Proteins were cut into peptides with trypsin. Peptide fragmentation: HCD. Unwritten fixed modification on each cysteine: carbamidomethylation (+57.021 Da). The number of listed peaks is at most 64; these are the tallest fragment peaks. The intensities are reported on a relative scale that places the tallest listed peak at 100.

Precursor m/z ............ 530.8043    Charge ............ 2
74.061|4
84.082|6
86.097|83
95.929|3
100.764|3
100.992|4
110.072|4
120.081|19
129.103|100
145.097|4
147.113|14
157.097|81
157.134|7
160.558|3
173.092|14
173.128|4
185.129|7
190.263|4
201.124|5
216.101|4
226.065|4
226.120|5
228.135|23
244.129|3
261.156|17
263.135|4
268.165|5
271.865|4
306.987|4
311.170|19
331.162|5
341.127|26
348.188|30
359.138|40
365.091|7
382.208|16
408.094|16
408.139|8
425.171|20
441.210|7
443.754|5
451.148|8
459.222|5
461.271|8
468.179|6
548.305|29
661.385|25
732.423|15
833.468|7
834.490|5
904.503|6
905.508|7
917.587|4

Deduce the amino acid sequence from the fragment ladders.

Charge 2+ and m/z 530.8043 put the neutral mass of the precursor at 1059.594 Da.

Series: y; read from: C-terminus; start: water plus a proton (19.018):
y1 147.113: +128.095 = K
y2 261.156: +114.043 = N
y3 348.188: +87.032 = S
y4 461.271: +113.083 = L/I
y5 548.305: +87.034 = S
y6 661.385: +113.080 = L/I
y7 732.423: +71.038 = A
y8 833.468: +101.045 = T
y9 904.503: +71.035 = A
From the end of the y ladder to the whole peptide (MH+): 156.10 = possibly R, or G + V

b ladder as read from the N-terminus, with a proton (1.007) as the base:
b? 157.097: +156.090 = possibly R, or G + V
b? 228.135: +71.038 = A

Together the steps give [156.090 Da]ATALSLSNK, with each open stretch written as its mass. Read L as L or I.

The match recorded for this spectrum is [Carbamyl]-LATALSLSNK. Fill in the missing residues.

156.090 = [Carbamyl]-L (calculated 156.090)
The whole peptide comes to 1059.592 Da, against 1059.594 measured.

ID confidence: near certain, 99%
Explained peaks:
74.061: imm. T
84.082: imm. K-NH3
86.097: imm. L/I
129.103: a1
145.097: int. AT-CO
147.113: y1
157.097: b1
157.134: int. AL-CO
173.092: int. AT
173.128: int. LS-CO
185.129: int. AL
201.124: int. LS
228.135: b2
244.129: y2-NH3
261.156: y2
311.170: b3-H2O
331.162: y3-NH3
348.188: y3
382.208: b4-H2O
443.754: y9-H2O++
461.271: y4
548.305: y5
661.385: y6
732.423: y7
833.468: y8
904.503: y9
905.508: y9 iso1